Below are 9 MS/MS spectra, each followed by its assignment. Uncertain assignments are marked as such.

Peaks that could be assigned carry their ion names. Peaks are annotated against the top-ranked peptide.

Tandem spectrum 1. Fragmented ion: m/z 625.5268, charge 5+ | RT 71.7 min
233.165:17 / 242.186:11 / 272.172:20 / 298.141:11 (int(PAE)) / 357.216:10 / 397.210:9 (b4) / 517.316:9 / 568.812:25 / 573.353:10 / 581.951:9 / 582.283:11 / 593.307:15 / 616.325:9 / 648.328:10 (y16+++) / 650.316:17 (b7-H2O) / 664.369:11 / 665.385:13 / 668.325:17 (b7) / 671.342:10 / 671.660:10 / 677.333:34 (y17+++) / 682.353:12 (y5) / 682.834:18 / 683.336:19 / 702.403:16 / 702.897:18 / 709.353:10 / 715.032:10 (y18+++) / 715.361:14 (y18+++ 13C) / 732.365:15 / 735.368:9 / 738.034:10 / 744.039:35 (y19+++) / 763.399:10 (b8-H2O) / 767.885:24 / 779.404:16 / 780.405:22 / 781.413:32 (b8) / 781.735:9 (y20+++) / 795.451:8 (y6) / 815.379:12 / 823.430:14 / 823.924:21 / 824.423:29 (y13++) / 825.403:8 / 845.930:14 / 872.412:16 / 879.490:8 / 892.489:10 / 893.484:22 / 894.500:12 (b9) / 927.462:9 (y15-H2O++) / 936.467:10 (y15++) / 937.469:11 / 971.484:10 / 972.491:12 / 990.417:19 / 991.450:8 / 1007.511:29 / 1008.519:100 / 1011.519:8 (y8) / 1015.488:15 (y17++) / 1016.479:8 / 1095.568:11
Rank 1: VPAEPSSLLSLSASHNQLSH[+57.0215]TDLELHQR (prob. 0.25); VPAEPSSLLSLSASH[+57.0215]NQLSHTDLELHQR (prob. 0.10)
Observed mass: 3122.598 Da

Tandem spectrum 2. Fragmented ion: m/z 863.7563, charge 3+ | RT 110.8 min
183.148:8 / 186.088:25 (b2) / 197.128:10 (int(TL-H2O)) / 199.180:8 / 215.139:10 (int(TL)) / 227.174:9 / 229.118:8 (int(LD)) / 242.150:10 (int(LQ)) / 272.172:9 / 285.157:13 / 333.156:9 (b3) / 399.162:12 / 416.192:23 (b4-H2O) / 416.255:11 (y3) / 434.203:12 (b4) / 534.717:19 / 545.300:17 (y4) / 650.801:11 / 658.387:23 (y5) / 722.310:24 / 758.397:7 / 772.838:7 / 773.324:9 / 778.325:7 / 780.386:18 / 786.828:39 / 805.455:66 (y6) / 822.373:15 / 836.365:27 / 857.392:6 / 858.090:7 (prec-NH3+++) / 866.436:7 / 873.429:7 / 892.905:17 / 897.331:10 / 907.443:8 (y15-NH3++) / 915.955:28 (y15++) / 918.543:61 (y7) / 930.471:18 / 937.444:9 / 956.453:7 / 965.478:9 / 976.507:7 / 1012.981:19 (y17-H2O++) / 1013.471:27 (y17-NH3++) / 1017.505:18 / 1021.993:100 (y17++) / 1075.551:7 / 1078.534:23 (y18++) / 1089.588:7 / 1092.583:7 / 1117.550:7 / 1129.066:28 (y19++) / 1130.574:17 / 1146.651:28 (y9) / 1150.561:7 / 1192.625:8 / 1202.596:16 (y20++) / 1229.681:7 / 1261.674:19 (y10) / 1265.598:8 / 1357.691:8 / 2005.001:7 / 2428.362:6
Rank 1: ANFTLPDVGDFLDEVLFIELQR plus a calcium ion in place of two protons (+37.947 Da), site not determined (prob. 0.90)
Organism: Homo sapiens | Observed mass: 2588.247 Da

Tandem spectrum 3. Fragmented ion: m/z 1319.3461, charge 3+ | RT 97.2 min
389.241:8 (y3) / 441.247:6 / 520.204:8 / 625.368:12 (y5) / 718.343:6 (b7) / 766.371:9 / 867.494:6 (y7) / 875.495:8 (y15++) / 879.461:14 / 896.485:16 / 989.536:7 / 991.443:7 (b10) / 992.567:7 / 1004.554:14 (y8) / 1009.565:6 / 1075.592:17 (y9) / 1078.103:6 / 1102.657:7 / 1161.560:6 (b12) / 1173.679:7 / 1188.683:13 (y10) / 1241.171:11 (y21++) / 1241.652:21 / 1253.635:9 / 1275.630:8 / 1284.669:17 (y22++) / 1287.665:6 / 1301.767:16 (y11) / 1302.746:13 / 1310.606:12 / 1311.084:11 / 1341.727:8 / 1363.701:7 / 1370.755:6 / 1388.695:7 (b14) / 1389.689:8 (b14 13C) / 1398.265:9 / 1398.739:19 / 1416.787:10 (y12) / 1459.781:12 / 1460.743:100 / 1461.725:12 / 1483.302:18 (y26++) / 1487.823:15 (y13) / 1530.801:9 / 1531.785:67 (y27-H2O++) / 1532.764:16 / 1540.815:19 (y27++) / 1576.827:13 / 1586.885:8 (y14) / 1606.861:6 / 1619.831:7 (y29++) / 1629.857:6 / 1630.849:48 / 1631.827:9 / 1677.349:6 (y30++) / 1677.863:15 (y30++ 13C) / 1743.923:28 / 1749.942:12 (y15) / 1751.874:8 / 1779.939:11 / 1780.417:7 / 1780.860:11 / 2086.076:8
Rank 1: VVAEGFDSAN[+0.9840]GINISPDDKYIYVADILAHEIHVLEK (prob. 0.98)
Molecular formula: C179H275N43O58 | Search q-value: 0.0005 | Organism: Homo sapiens | Observed mass: 3955.016 Da

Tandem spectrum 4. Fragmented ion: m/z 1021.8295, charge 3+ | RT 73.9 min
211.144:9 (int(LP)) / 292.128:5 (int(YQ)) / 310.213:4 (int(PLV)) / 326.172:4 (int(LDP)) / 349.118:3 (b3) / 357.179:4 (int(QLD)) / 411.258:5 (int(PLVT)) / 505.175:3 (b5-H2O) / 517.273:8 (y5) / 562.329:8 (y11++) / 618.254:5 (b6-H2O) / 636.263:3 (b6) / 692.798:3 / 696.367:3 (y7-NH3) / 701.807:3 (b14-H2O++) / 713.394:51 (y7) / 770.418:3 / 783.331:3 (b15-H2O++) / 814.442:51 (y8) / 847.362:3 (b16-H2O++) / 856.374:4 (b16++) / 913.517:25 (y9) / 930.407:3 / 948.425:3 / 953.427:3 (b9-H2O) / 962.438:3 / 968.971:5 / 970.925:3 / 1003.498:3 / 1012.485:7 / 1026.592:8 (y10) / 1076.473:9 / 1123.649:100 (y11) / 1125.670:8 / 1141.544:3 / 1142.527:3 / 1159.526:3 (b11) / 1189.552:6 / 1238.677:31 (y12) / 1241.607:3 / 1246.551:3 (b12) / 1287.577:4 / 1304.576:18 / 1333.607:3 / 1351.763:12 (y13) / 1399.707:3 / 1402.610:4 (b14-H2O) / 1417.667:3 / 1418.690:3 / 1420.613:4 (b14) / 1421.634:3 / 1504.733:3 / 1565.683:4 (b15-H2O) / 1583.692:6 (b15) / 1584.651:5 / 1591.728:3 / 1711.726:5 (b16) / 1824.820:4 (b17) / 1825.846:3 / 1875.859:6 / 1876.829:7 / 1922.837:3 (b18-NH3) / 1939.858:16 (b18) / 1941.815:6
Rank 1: NSM[+15.9949]SSLPTHSTSSSYQLDPLVTPVGPTSR at M+1 (prob. 0.99)
Molecular formula: C129H208N36O48S | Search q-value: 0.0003 | Organism: Homo sapiens | Observed mass: 3062.467 Da (M+1 peak)

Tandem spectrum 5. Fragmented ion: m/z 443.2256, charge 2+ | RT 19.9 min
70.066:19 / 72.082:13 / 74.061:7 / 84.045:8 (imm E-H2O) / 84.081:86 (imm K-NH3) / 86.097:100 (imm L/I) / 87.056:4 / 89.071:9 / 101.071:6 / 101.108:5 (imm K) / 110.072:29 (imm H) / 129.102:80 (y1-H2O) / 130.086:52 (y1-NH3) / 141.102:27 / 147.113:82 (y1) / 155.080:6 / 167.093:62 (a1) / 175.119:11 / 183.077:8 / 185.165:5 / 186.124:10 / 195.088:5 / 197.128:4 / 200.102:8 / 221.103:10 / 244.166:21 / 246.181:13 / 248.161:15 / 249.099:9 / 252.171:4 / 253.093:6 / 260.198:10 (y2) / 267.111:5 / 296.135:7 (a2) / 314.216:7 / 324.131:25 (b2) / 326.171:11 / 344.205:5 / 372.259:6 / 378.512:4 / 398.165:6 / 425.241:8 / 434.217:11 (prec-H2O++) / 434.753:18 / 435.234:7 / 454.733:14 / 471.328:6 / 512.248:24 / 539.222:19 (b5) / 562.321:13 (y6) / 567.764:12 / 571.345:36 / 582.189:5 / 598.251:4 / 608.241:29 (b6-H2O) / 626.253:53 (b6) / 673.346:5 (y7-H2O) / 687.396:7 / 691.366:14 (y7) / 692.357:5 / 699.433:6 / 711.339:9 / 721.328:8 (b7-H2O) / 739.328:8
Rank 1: H[+57.0215]ESGASIK (prob. 0.75); [+57.0215]-HESGASIK (prob. 0.15)
Organism: Homo sapiens | Observed mass: 884.437 Da

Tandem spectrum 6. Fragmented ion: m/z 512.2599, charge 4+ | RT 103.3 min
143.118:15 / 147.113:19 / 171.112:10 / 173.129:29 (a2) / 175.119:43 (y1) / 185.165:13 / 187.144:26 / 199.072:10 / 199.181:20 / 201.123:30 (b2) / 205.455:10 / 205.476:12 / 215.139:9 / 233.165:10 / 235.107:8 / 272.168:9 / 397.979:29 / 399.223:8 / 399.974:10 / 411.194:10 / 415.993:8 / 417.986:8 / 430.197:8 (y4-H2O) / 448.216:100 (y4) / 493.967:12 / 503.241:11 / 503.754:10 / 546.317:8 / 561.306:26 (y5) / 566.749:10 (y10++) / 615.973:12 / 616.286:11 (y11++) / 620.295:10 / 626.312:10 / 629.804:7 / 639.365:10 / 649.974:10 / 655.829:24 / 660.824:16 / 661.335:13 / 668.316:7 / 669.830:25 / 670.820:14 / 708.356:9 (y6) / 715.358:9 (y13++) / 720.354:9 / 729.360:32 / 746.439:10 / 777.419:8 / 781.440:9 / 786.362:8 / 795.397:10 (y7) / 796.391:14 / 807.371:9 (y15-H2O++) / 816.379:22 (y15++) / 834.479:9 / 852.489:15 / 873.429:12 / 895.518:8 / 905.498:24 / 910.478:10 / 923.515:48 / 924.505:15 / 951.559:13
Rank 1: VTTLSDVVVGLESFIGSER, carrying a potassium ion in place of a proton (+37.956 Da) at an undetermined site (prob. 0.90)
Organism: Homo sapiens | Observed mass: 2045.010 Da

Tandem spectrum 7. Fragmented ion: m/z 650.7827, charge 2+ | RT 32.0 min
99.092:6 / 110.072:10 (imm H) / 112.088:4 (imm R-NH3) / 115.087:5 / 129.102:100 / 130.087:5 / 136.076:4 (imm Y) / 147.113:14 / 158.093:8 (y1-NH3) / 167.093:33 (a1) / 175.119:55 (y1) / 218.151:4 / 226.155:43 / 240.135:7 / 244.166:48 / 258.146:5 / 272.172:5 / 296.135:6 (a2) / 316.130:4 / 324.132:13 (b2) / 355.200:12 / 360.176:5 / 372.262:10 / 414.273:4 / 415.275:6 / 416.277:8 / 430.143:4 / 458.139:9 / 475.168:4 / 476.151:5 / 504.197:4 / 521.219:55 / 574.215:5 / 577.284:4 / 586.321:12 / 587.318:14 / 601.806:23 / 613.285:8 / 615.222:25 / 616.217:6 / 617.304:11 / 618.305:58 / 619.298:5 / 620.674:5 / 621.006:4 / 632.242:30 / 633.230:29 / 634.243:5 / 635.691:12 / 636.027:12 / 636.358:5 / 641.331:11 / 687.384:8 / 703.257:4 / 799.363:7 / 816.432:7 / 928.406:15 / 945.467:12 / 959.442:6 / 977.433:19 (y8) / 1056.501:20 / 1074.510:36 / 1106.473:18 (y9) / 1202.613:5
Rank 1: H[+57.0215]ESTSSYNYR (prob. 0.25); [+57.0215]-HESTSSYNYR (prob. 0.10)
Observed mass: 1299.551 Da

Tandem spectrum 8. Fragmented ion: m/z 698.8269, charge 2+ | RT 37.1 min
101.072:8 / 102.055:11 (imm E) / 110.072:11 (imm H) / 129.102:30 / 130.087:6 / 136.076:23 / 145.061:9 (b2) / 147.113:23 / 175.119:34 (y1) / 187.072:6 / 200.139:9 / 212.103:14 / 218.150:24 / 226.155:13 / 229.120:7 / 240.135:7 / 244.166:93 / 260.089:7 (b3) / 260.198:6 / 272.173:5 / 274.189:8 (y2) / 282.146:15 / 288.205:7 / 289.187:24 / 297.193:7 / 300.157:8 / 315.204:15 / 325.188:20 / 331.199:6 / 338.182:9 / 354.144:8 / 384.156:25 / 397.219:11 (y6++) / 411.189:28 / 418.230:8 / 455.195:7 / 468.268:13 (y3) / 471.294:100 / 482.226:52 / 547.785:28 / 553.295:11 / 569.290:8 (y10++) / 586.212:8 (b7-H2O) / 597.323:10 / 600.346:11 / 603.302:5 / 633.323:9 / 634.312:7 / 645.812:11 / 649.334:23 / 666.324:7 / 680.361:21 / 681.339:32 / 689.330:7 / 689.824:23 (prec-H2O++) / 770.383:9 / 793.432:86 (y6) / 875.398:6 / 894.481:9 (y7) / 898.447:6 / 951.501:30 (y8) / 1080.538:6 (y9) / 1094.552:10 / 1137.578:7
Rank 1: SGDGEGTPVEH[+57.0215]VR (prob. 0.75)
Observed mass: 1395.639 Da

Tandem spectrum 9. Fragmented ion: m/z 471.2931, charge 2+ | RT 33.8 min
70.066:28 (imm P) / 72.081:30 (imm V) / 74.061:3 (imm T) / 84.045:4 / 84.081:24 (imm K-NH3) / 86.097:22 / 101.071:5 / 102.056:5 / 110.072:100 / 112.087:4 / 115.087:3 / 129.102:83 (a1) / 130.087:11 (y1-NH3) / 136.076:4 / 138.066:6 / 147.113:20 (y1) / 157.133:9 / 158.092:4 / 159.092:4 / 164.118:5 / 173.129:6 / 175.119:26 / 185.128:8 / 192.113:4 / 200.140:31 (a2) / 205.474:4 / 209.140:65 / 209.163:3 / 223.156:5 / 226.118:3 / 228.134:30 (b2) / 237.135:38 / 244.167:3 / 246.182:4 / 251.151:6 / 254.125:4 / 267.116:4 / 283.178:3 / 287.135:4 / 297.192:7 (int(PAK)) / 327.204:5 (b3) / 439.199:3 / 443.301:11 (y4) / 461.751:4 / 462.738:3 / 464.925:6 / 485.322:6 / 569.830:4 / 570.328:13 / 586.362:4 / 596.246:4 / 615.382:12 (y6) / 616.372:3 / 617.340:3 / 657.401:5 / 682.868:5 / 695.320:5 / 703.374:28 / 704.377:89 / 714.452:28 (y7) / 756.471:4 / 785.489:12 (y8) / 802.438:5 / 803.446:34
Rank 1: [+57.0215]-VAVATPAKK (prob. 0.85)
Molecular formula: C42H76N12O12 | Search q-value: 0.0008 | Organism: Homo sapiens | Observed mass: 940.572 Da

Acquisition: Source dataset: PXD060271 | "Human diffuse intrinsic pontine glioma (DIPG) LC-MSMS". Sample species: Homo sapiens. The study examines how H3.3K27M oncohistones drive CREB5/ID1 expression to sustain stem-like states in diffuse intrinsic pontine glioma (DIPG) cells, and how CREB5 works with the chromatin remodeler BRG1. This dataset is an anti-Flag immunoprecipitation mass spectrometry experiment in DIPG cells, comparing a Flag-tagged bait with an empty vector control. The proteins underwent trypsin digestion. Instrument: Q Exactive HF (fragmentation by HCD).